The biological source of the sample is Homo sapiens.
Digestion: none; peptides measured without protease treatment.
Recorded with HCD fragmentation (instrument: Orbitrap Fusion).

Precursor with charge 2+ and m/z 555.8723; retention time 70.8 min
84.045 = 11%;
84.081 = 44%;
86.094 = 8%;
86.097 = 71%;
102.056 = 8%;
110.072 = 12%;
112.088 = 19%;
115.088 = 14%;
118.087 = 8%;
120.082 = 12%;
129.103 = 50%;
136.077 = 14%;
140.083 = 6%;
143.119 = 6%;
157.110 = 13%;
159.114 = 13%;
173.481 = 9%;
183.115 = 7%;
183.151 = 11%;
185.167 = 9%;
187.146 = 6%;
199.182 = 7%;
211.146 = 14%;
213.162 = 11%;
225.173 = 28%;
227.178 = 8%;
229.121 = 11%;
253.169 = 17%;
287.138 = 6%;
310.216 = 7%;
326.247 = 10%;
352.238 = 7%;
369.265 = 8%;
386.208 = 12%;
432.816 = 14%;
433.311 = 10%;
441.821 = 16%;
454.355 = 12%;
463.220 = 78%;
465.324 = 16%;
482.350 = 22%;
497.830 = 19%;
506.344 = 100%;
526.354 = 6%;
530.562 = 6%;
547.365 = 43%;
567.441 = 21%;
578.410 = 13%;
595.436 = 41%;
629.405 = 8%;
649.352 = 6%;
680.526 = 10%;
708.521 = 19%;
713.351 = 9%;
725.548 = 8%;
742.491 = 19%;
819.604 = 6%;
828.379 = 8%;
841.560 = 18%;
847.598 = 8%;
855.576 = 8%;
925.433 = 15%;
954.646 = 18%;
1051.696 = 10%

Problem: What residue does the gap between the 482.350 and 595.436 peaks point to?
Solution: A gap of 113.086 fits leucine or isoleucine (L/I), residue mass 113.084.

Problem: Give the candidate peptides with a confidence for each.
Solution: RLVILLREV
Match probability: 99%

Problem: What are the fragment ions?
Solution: 118.087 (y1), 629.405 (y5), 742.491 (y6), 841.560 (y7), 954.646 (y8), 369.265 (b3), 482.350 (b4), 595.436 (b5), 708.521 (b6), 432.816 (b7(2+)), 229.121 (y2-H2O), 386.208 (y3-NH3), 253.169 (b2-NH3), 352.238 (b3-NH3), 465.324 (b4-NH3), 578.410 (b5-NH3), 847.598 (b7-NH3), 454.355 (a4), 567.441 (a5), 680.526 (a6), 547.365 (p-NH3(2+)), 326.247 (int. LVI), 84.045 (immonium E-H2O), 86.097 (immonium L/I), 102.056 (immonium E), 112.088 (immonium R-NH3)

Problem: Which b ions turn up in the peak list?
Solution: b3, b4, b5, b6 and b7.

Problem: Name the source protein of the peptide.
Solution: Cytoplasmic dynein 2 heavy chain 1 (DYNC2H1, Q8NCM8), residues 578 to 586.

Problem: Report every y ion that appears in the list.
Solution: y1, y5, y6, y7 and y8.